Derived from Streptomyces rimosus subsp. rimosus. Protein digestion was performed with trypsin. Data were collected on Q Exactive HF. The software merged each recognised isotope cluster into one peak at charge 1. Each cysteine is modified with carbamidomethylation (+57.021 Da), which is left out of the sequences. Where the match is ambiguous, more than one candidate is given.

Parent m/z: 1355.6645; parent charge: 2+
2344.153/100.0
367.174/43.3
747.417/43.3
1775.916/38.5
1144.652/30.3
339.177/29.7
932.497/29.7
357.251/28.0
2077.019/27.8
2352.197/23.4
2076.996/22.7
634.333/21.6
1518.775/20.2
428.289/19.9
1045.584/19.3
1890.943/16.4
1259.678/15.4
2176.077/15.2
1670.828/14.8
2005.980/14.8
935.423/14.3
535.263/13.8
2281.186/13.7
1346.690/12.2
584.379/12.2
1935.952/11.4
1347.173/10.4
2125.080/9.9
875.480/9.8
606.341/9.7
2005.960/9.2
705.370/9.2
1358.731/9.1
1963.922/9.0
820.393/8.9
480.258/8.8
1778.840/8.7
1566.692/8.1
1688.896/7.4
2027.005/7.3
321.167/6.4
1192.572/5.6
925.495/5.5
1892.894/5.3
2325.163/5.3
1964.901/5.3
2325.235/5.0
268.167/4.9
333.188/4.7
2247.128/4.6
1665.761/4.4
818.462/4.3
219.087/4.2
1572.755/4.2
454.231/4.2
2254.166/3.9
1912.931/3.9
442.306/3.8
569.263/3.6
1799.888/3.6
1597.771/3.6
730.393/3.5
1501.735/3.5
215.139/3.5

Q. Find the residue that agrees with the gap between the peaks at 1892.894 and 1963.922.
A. Gap of 71.028 observed, consistent with residue mass 71.037 for alanine (A).

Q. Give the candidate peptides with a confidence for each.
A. ATGHPAVADDSGLCVDVLGGAPGIFSAR (0.99)

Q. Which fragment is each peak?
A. 268.167 -> int(PAV) | 333.188 -> y(3) | 339.177 -> a(4) | 367.174 -> b(4) | 454.231 -> int(PAVAD) | 480.258 -> y(4) | 535.263 -> b(6) | 569.263 -> int(PAVADD) | 606.341 -> a(7) | 634.333 -> b(7) | 705.370 -> b(8) | 730.393 -> y(7)-NH3 | 747.417 -> y(7) | 818.462 -> y(8) | 820.393 -> b(9) | 875.480 -> y(9) | 932.497 -> y(10) | 935.423 -> b(10) | 1045.584 -> y(11) | 1144.652 -> y(12) | 1192.572 -> b(13) | 1259.678 -> y(13) | 1518.775 -> y(15) | 1566.692 -> b(16) | 1665.761 -> b(17) | 1688.896 -> y(17) | 1775.916 -> y(18) | 1778.840 -> b(18) | 1890.943 -> y(19) | 1892.894 -> b(20) | 1963.922 -> b(21) | 2005.960 -> y(20) | 2076.996 -> y(21) | 2176.077 -> y(22) | 2247.128 -> y(23) | 2344.153 -> y(24)

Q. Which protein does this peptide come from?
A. dITP/XTP pyrophosphatase (rdgB, A0ABY3Z7S4), residues 63 to 90.

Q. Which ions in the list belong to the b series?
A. b4, b6, b7, b8, b9, b10, b13, b16, b17, b18, b20 and b21.